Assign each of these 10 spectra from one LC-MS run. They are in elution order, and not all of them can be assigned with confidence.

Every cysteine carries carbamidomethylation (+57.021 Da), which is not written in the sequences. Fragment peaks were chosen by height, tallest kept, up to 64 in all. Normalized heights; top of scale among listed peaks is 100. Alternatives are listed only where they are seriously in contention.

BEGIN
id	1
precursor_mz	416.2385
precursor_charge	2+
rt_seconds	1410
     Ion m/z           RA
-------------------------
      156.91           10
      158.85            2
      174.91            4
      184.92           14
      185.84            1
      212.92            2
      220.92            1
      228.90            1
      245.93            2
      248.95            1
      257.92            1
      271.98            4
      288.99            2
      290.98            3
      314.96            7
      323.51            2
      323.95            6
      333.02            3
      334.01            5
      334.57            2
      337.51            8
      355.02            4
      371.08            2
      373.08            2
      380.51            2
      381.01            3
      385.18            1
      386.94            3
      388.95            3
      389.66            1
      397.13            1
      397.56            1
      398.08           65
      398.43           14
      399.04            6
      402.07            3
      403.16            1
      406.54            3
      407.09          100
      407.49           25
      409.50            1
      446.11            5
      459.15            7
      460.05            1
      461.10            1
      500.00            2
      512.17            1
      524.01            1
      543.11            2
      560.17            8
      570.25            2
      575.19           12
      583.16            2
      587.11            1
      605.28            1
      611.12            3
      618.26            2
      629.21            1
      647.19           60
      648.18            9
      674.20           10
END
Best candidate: ALSTGLNR
Reliability: 85%
PTMs: none; Theoretical neutral mass: 830.4610 Da; Mass error: +1.7 ppm; Intensity explained: 50%
What each peak is: 407.09 = prec-H2O 2+, 647.19 = y6, 184.92 = b2, 156.91 = y1-H2O or a2, 648.18 = y6 isotope, 560.17 = y5, 459.15 = y4, 355.02 = b4-H2O, 174.91 = y1, 402.07 = y3, 373.08 = b4, 288.99 = y2, 460.05 = y4 isotope, 403.16 = y3 isotope

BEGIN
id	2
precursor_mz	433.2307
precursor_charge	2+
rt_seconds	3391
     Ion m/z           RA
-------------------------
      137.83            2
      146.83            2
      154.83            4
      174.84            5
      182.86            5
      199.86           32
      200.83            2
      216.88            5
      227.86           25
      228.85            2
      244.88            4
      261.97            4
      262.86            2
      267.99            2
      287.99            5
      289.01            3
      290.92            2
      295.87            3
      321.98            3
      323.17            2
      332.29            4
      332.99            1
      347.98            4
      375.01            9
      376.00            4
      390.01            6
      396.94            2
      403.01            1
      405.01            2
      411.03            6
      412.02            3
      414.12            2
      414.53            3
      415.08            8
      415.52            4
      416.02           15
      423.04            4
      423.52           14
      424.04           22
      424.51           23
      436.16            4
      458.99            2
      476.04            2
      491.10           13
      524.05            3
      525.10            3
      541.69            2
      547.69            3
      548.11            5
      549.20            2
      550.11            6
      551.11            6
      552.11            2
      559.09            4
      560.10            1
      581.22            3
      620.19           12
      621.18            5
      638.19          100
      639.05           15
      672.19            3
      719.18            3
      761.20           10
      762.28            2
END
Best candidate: NLFTGWK
Reliability: 85%
PTMs: none; Theoretical neutral mass: 864.4494 Da; Mass error: -2.9 ppm; Intensity explained: 52%
What each peak is: 638.19 = y5, 199.86 = a2, 227.86 = b2, 424.04 = prec-H2O 2+, 639.05 = y5 isotope, 491.10 = y4, 620.19 = y5-H2O, 375.01 = b3, 390.01 = y3, 719.18 = b6, 476.04 = b4, 332.99 = y2

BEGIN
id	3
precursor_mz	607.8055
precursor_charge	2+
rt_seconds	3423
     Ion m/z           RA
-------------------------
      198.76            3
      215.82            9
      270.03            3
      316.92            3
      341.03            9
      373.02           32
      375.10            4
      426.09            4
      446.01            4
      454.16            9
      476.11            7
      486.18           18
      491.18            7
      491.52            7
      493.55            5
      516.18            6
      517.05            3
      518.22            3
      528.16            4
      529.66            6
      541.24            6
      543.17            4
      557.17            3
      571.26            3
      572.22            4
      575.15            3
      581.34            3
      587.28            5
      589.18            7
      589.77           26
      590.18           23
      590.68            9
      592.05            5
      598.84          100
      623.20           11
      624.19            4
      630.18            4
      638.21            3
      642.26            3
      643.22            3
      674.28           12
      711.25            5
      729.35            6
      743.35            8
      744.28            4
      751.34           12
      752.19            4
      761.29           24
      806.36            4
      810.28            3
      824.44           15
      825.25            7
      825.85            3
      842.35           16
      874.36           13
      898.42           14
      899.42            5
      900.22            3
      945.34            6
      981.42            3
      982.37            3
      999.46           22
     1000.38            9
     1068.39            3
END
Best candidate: TNTFQFTLDK
Reliability: 99%
PTMs: none; Theoretical neutral mass: 1213.5979 Da; Mass error: -1.2 ppm; Intensity explained: 37%; Protein match: Queuine tRNA-ribosyltransferase (tgt, A0A179BER9)
What each peak is: 598.84 = prec-H2O 2+, 999.46 = y8, 898.42 = y7, 751.34 = y6, 623.20 = y5, 1000.38 = y8 isotope, 476.11 = y4, 711.25 = a6, 899.42 = y7 isotope, 624.19 = y5 isotope, 752.19 = y6 isotope, 375.10 = y3, 1068.39 = b9, 557.17 = y9 2+, 575.15 = b5-NH3, 982.37 = y8-NH3, 981.42 = y8-H2O

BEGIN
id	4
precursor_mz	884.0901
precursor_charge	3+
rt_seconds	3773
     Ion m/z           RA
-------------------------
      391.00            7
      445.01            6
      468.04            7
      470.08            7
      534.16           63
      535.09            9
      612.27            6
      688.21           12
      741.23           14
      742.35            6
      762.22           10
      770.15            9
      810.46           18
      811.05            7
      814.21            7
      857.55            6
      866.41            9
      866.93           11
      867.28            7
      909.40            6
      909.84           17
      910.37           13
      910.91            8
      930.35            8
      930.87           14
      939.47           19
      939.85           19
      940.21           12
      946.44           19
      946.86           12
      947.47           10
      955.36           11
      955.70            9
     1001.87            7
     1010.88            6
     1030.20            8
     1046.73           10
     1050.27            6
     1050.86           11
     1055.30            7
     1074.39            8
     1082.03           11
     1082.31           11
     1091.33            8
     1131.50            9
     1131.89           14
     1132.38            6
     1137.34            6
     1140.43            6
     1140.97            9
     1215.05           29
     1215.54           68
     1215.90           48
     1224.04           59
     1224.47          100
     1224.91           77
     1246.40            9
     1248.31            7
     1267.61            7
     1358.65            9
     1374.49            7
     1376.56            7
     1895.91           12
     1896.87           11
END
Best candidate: unassigned

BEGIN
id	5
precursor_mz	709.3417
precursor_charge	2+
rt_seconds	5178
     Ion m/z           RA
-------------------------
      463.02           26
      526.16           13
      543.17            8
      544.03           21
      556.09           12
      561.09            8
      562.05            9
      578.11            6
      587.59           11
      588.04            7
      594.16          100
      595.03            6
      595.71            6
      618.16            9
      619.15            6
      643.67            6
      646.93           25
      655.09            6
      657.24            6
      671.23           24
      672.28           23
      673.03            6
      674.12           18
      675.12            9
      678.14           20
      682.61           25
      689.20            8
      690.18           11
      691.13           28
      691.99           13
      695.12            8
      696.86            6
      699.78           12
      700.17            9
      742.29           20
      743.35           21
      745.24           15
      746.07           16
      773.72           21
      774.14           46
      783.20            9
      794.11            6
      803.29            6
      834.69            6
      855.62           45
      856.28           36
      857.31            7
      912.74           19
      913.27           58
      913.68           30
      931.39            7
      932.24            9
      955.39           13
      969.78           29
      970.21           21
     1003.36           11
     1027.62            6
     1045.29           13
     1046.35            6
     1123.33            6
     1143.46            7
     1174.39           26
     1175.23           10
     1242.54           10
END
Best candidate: no reliable match

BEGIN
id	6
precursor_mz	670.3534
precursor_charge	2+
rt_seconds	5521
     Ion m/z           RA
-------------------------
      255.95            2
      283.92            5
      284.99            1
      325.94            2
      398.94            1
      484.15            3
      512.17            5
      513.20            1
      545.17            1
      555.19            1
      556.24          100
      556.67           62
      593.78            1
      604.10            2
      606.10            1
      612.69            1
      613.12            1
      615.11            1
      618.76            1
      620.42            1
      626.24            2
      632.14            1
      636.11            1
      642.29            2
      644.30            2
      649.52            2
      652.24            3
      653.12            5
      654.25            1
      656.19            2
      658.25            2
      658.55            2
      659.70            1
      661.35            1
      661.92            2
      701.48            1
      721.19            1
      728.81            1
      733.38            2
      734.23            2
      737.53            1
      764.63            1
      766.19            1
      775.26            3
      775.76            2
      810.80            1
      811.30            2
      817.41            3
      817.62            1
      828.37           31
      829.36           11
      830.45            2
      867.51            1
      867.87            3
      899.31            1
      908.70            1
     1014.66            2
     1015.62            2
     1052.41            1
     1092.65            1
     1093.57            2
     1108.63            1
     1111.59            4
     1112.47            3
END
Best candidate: DLPWPSVEALGR
Reliability: 90%
PTMs: none; Theoretical neutral mass: 1338.6932 Da; Mass error: -0.7 ppm; Intensity explained: 51%
What each peak is: 556.24 = y10 2+, 828.37 = y8, 829.36 = y8 isotope, 512.17 = b4, 1111.59 = y10, 484.15 = a4, 1112.47 = y10 isotope, 811.30 = y8-NH3, 513.20 = b4 isotope

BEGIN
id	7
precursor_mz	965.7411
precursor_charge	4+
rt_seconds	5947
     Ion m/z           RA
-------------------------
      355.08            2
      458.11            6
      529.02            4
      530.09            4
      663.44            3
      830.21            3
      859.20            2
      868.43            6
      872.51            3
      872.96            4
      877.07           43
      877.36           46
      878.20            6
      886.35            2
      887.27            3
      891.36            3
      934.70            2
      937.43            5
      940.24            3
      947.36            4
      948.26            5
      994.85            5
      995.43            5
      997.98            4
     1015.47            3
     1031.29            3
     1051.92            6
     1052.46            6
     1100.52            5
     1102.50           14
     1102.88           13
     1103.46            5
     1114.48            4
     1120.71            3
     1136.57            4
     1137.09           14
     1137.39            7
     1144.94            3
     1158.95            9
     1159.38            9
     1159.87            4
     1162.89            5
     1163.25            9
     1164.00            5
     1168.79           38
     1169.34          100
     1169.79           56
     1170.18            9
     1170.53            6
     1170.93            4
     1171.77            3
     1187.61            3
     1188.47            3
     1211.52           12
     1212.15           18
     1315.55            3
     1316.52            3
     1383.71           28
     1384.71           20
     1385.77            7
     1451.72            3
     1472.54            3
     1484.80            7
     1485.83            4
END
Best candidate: none found

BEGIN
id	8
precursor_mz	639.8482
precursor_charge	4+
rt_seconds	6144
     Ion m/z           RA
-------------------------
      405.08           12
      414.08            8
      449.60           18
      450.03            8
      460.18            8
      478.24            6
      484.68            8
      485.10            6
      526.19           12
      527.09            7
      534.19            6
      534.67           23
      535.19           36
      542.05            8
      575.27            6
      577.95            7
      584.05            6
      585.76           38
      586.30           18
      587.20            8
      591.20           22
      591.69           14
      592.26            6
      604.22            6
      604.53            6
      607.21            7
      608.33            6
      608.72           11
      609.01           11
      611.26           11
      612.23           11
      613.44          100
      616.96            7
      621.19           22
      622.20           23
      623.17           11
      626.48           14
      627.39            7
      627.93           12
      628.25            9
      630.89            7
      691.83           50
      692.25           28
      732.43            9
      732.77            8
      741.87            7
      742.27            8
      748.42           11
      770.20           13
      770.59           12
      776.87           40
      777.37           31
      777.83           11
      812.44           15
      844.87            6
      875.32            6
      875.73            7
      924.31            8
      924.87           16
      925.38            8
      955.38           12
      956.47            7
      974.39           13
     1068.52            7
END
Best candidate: unassigned

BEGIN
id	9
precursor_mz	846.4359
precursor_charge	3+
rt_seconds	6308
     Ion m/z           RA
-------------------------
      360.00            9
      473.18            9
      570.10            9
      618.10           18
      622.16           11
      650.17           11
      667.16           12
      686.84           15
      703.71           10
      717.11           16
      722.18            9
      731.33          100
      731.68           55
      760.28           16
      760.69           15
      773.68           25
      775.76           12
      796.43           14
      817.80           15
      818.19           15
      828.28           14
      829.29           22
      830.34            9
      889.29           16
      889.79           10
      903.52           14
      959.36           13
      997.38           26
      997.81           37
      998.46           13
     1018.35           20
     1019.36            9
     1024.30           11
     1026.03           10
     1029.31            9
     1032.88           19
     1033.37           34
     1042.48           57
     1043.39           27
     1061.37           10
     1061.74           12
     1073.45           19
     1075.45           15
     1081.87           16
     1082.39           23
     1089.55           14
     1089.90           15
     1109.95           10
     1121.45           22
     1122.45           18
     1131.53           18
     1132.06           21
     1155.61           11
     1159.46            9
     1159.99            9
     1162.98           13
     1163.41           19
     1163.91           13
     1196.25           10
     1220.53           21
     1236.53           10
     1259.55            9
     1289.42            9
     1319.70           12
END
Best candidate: unknown

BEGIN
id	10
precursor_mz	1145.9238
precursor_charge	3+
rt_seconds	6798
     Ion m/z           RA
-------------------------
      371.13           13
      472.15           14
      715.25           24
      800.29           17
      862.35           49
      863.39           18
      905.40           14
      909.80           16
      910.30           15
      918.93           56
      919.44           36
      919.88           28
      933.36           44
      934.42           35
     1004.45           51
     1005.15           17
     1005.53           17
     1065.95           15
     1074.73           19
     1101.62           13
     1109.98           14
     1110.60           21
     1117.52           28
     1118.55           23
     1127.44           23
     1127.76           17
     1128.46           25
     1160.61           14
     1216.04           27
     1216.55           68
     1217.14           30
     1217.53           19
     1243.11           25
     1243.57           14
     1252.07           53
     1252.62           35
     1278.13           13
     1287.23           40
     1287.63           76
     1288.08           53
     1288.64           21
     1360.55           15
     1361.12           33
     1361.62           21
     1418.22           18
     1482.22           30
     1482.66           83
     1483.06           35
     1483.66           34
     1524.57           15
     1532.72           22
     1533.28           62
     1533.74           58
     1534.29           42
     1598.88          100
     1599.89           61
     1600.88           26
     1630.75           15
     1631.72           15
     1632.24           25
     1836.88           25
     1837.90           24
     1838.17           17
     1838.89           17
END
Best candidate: none found

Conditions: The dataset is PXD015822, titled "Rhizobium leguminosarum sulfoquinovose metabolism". Sampled organism(s): Rhizobium cf. leguminosarum. Whole-cell lysates in SDS buffer, acetone precipitation, urea/thiourea resuspension, TCEP reduction, chloroacetamide alkylation, overnight trypsin digestion, C18 StageTip cleanup; label-free DDA on LTQ Orbitrap Elite. Conditions of this sample: material: whole cell lysate; treatment: sulfoquinovose. Proteins were subjected to digestion with trypsin. For these measurements the instrument was LTQ Orbitrap Elite and fragmentation was done by CID. MS2 resolution: low (0.5 m/z tolerance).